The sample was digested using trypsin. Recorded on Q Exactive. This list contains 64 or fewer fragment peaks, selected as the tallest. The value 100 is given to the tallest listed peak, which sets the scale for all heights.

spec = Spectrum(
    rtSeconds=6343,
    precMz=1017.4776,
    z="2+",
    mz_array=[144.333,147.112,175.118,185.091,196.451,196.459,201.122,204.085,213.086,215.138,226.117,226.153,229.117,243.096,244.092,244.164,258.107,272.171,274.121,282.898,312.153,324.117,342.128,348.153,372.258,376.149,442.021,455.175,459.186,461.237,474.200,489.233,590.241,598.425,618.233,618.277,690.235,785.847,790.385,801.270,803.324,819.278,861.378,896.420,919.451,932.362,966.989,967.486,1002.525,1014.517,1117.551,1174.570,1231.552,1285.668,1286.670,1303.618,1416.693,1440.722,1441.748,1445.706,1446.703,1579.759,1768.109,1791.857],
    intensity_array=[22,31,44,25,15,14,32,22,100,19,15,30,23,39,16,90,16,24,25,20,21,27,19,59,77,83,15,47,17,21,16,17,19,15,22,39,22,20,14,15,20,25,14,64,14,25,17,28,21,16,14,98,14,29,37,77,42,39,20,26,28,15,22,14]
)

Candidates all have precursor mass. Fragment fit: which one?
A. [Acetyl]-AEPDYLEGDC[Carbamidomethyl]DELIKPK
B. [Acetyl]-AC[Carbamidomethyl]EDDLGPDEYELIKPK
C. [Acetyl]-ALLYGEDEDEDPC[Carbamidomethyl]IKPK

Answer: A, [Acetyl]-AEPDYLEGDC[Carbamidomethyl]DELIKPK.

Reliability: 0.90
Identified fragments: 1174.57 [y10], 244.16 [y2], 376.15 [int. PDY], 1303.62 [y11], 372.26 [y3], 896.42 [y15²⁺], 455.18 [b4], 1416.69 [y12], 243.10 [b2], 618.28 [int. PDYLE], 147.11 [y1], 226.15 [y2-H2O], 324.12 [int. EPD-H2O], 618.23 [b5], 1002.53 [y8], 312.15 [a3], 342.13 [int. EPD], 590.24 [a5], 489.23 [int. PDYL], 598.43 [y5], 1579.76 [y13], 790.39 [y13²⁺], 1117.55 [y9]